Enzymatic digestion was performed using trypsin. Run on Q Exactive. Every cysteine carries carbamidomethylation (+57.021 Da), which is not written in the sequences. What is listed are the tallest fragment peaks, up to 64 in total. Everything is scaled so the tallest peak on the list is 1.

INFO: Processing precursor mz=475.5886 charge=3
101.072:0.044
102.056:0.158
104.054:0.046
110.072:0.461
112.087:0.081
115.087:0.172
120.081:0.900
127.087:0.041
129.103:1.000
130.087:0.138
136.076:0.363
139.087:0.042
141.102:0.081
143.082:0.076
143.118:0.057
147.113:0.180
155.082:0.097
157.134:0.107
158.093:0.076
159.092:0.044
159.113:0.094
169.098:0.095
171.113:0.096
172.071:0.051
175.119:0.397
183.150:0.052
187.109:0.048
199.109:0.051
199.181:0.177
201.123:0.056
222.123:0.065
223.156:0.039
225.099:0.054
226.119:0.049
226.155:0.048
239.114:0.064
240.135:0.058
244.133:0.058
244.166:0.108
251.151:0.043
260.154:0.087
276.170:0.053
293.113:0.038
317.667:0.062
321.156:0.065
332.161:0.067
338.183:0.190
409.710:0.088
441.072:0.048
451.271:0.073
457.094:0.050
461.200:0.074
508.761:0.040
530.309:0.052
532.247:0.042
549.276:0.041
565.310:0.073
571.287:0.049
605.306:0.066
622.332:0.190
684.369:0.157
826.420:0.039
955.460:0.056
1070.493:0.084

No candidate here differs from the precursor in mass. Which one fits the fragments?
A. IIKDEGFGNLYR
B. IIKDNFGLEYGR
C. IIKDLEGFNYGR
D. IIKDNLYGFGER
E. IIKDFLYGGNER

A fits best.

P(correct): 99%
Ion assignments: 120.081 = F immonium; 175.119 = y1; 136.076 = Y immonium; 622.332 = y5; 338.183 = y2; 199.181 = a2; 102.056 = E immonium; 1070.493 = y9; 112.087 = R-17 immonium; 158.093 = y1-17; 451.271 = y3; 565.310 = y4; 605.306 = y5-17; 321.156 = y2-17; 955.460 = y8; 826.420 = y7